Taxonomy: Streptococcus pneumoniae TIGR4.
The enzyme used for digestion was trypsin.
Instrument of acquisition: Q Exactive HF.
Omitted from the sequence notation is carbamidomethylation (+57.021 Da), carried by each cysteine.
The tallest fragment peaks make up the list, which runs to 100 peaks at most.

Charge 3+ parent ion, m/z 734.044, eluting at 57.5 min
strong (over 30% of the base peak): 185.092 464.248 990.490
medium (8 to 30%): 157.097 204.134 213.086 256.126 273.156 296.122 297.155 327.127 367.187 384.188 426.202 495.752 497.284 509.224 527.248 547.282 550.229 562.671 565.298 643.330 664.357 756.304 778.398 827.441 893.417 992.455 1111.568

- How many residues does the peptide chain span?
  It contains 20 residues.

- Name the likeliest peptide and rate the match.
  SPAQIEKVEEVPDNVTPYGK [confident, 99%]

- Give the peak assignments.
  157.097 is a2; 185.092 is b2; 204.134 is y2; 213.086 is int. PD; 256.126 is b3; 297.155 is int. PAQ; 327.127 is int. PDN; 384.188 is b4; 464.248 is y4; 495.752 is y9^2; 527.248 is int. PDNVT; 547.282 is y5-H2O; 565.298 is y5; 664.357 is y6; 778.398 is y7; 990.490 is y9; 1111.568 is b10